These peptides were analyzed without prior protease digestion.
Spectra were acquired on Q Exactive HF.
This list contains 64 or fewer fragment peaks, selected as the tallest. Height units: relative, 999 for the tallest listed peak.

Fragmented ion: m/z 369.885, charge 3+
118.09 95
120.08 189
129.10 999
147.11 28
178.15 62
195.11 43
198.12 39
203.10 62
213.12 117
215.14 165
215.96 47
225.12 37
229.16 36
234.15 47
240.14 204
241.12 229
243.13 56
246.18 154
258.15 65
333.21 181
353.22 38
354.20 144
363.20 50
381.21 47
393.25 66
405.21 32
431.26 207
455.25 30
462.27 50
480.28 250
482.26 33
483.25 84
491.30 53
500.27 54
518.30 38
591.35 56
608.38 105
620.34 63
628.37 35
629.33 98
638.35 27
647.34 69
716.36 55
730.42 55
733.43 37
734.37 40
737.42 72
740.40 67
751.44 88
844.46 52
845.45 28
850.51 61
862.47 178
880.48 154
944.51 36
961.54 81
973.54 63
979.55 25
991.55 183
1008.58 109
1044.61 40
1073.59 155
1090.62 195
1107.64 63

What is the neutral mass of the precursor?
First m/z − 1.00728, then × 3: 1106.633 Da.

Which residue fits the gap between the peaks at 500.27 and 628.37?
That is a gap of 128.10, so it matches lysine (K) (residue mass 128.09).

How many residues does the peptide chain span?
Number of residues: 9.

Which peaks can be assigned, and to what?
480.28 [y4]; 241.12 [b2-NH3]; 240.14 [b2-H2O]; 120.08 [imm. F]; 333.21 [y3]; 862.47 [b7]; 215.14 [int. EL-CO]; 246.18 [y2]; 354.20 [b3-NH3]; 608.38 [y5]; 118.09 [y1]; 483.25 [b4-NH3]; 961.54 [y8-H2O]; 737.42 [y6]; 258.15 [b2]; 1107.64 [prec]; 973.54 [b8-NH3]; 850.51 [y7]; 591.35 [y5-NH3]; 243.13 [int. EL]; 500.27 [b4]; 491.30 [int. KFSK]; 844.46 [b7-H2O]; 462.27 [y4-H2O]; 363.20 [int. KFS]; 518.30 [int. LEKF]; 353.22 [b3-H2O]; 225.12 [int. EL-H2O]; 229.16 [y2-NH3]; 628.37 [b5]; 482.26 [b4-H2O]; 405.21 [int. EKF]; 845.45 [b7-NH3]; 979.55 [y8]

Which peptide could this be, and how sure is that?
KELEKFSKV - 0.99

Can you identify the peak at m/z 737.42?
What appears at m/z 737.42 is y6, namely the last 6 residues (EKFSKV), charge 1+.

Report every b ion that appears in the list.
b2, b4, b5 and b7.

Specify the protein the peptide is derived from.
Myelin transcription factor 1 (MYT1, Q01538), residues 575 to 583.